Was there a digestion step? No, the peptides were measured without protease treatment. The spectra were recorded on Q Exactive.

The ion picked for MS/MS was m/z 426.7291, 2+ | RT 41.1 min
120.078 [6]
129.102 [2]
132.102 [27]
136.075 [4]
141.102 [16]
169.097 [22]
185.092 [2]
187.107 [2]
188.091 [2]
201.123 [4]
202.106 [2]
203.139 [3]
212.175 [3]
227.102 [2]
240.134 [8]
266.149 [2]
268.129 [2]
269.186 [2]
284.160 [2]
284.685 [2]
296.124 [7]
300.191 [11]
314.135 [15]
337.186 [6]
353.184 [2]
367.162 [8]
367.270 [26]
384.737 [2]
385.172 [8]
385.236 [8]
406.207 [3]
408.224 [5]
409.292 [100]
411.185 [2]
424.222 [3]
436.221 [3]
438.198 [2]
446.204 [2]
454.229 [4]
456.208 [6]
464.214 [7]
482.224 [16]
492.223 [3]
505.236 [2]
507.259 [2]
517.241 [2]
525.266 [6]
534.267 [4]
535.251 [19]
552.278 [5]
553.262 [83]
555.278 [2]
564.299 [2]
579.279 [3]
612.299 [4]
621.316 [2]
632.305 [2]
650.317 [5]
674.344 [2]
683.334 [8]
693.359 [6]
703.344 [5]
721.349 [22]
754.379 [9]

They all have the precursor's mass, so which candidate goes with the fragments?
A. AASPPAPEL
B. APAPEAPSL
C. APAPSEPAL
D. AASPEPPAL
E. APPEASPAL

C
Ion matches (b and y): 3 for A, 5 for B, 10 for C, 7 for D and 8 for E.

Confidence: 98%
Interpreted peaks: 132.102 [y1]; 141.102 [a2]; 169.097 [b2]; 185.092 [internal-PS]; 203.139 [y2]; 227.102 [internal-EP]; 240.134 [b3]; 266.149 [internal-PAP]; 296.124 [internal-PSE-H2O]; 300.191 [y3]; 314.135 [internal-PSE]; 337.186 [b4]; 353.184 [internal-PAPS]; 385.172 [internal-APSE]; 406.207 [b5-H2O]; 411.185 [internal-PSEP]; 424.222 [b5]; 482.224 [internal-PAPSE]; 525.266 [a6]; 535.251 [b6-H2O]; 553.262 [b6]; 579.279 [internal-PAPSEP]; 632.305 [b7-H2O]; 650.317 [b7]; 693.359 [a8]; 703.344 [b8-H2O]; 721.349 [b8]